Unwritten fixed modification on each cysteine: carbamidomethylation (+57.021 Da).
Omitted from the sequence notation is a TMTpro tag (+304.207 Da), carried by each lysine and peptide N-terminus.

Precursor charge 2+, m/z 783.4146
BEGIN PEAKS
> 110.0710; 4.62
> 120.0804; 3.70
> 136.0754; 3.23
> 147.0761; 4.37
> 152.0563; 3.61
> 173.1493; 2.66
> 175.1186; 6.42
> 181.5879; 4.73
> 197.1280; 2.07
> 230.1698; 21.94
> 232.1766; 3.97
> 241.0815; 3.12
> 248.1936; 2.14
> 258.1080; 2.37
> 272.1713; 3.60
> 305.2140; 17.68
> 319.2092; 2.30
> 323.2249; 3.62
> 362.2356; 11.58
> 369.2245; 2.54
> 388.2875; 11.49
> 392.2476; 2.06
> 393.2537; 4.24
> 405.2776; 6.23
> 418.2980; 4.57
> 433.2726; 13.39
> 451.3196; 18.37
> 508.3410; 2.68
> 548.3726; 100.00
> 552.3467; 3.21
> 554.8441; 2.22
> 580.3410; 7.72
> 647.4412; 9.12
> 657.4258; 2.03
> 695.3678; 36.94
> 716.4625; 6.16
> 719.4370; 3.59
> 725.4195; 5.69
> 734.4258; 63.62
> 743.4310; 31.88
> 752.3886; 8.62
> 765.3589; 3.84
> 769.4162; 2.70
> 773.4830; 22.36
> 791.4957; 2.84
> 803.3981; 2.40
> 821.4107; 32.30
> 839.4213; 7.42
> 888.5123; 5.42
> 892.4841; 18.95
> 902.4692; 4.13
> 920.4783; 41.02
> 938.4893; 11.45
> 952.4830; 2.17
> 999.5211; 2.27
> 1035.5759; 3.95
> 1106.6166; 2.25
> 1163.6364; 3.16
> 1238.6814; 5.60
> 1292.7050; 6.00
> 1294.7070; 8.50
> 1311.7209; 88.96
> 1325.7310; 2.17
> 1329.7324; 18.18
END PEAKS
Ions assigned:
451.3196 y1
548.3726 y2
647.4412 y3
362.2356 b1
433.2726 b2
580.3410 b3
695.3678 b4
752.3886 b5
716.4625 y4-98
773.4830 y5-98
888.5123 y6-98
1035.5759 y7-98
1106.6166 y8-98
821.4107 b6-98
920.4783 b7-98
405.2776 a2
552.3467 a3
734.4258 precursor-98^2+
197.1280 int. VP
120.0804 imm(F)
305.2140 cleaved tag
Peptide: GAFDGS[+79.9663]VPK
Confidence: 0.99
Elemental formula: C55[13C]14H111N12[15N]4O22P; Precursor mass error: -0.1 ppm; Bonds covered: 8 of 8; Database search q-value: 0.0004; Precursor neutral mass: 1564.815 Da; Order not shown by the fragments: none

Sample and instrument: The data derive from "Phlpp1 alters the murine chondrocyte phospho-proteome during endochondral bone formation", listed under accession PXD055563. Biological source: Mus musculus. Recorded for this sample: material: chondrocytes; extract: phosphopeptide enriched (Fe-NTA); fraction: 10. Enzyme: trypsin. The mass spectrometer was Orbitrap Fusion Lumos.